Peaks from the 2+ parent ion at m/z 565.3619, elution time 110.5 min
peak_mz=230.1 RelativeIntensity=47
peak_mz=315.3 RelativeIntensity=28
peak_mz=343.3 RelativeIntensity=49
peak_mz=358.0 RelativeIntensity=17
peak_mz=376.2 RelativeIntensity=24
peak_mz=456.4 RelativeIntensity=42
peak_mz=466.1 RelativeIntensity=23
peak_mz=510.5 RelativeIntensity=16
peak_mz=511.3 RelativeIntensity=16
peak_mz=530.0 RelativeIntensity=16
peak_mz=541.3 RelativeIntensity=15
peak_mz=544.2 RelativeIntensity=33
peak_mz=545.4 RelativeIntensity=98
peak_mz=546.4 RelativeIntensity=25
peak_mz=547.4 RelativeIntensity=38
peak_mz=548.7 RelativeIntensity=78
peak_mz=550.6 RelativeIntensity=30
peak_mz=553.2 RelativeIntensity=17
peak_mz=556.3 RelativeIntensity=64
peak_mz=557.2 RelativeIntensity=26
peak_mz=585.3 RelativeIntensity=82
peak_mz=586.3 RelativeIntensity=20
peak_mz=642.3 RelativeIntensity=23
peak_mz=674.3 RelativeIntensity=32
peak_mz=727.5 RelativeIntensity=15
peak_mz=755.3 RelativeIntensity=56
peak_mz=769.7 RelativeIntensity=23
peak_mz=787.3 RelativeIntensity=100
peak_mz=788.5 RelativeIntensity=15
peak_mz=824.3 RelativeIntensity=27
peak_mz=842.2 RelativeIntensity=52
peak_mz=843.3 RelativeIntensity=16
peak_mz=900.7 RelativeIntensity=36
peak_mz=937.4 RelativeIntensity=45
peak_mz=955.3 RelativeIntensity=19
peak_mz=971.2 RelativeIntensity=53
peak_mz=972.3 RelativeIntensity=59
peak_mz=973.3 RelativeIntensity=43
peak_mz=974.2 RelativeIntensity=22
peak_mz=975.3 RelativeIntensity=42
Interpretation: (+229.16)-LLEGLSLR, 99%
Precursor error: +2.0 ppm | Intensity explained: 45% | Bond coverage: 6 of 7 | Protein's organism: Homo sapiens | Order not shown by the fragments: S6-L7
Peak identities:
a1	315.3
b1	343.3
y3-NH3	358.0
b2	456.4
y5	545.4
y5 M+1	546.4
precursor-H2O(2+)	556.3
b3	585.3
b3 M+1	586.3
b4	642.3
y6	674.3
b5	755.3
y7	787.3
y7 M+1	788.5
b7	955.3

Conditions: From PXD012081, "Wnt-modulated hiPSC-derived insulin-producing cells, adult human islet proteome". This sample is of Homo sapiens origin. Sample details: run type: fraction series; material: hiPSC-derived pancreatic endocrine cells and adult pancreatic islets (mixed in TMT pool); extract: basic pH reversed-phase peptide fraction. Proteins were subjected to digestion with trypsin. The mass spectrometer used was Orbitrap Fusion, with CID as the fragmentation method. Fragment m/z values are accurate only to about 0.5.